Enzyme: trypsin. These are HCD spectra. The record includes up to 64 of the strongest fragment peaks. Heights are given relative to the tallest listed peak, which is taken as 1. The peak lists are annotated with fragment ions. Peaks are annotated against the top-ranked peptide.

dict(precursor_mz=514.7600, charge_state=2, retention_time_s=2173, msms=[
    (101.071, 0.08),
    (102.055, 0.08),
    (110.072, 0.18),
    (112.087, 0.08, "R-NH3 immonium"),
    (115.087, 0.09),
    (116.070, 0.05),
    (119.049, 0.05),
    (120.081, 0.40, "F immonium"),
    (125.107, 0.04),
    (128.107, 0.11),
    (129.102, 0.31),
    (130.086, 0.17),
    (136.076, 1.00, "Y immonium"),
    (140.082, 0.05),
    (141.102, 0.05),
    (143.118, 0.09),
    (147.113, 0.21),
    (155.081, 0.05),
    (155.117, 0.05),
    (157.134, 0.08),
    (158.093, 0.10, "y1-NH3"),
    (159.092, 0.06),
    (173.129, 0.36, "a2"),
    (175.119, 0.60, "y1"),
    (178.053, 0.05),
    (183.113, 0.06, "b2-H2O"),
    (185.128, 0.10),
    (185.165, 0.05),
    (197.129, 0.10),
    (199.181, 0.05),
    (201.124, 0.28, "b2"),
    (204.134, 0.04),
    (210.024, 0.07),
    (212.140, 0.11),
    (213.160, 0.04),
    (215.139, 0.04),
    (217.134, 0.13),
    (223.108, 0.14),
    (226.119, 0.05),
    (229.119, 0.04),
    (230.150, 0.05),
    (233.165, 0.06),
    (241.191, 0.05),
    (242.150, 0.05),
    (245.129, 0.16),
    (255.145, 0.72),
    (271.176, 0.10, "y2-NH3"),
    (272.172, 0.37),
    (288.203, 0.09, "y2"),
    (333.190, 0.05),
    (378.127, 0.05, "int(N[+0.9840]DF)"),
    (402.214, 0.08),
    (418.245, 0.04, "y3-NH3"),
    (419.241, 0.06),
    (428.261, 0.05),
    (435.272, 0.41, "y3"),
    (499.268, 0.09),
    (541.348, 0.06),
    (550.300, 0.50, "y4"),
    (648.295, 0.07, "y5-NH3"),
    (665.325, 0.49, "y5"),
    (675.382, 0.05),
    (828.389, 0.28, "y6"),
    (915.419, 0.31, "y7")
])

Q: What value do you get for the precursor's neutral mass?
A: The neutral mass is 1027.505 Da, from (m/z − 1.00728) × 2.

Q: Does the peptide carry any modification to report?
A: Yes, list deamidation on N4.

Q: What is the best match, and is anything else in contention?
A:
1. ISYN[+0.9840]DFLR, probable, 90%

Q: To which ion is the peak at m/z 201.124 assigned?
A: The peak at m/z 201.124 comes from b2, that is, the first 2 residues (IS), charge 1+.